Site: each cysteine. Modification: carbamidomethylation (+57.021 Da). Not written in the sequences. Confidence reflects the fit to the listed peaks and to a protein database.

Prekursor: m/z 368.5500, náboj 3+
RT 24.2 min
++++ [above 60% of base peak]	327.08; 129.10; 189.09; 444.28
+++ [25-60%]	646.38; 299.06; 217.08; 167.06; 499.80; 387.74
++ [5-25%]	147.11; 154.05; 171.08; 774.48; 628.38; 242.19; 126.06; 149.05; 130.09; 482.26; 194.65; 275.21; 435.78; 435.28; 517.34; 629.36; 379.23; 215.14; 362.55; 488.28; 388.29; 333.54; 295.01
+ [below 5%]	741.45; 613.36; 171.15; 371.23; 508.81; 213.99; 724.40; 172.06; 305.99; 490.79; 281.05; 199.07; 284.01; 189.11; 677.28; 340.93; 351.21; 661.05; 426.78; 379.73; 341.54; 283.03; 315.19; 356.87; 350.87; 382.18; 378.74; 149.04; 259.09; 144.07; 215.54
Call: SELKEELKK (confidence 0.99)
Modified residues: none; Calculated mass: 1102.6234 Da; Precursor error: +4.3 ppm; Bond coverage: 8 of 8; Species: Homo sapiens; Order taken from the database: none
Ions assigned:
ion	m/z
y1	147.11
y2	275.21
y3	388.29
y3 2+	194.65
y4	517.34
y5	646.38
y6	774.48
y6 2+	387.74
y7 2+	444.28
y8 2+	508.81
b2	217.08
y1-H2O	129.10
y1-NH3	130.09
y5-H2O	628.38
y6-H2O 2+	378.74
y6-NH3 2+	379.23
y7-H2O 2+	435.28
y8-H2O 2+	499.80
b2-H2O	199.07
a2	189.09
prec-H2O 3+	362.55
internal LK	242.19
internal EE	259.09
y7-H2O 2+ 13C	435.78

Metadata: The sample under study is from Homo sapiens. Fragmentation: HCD.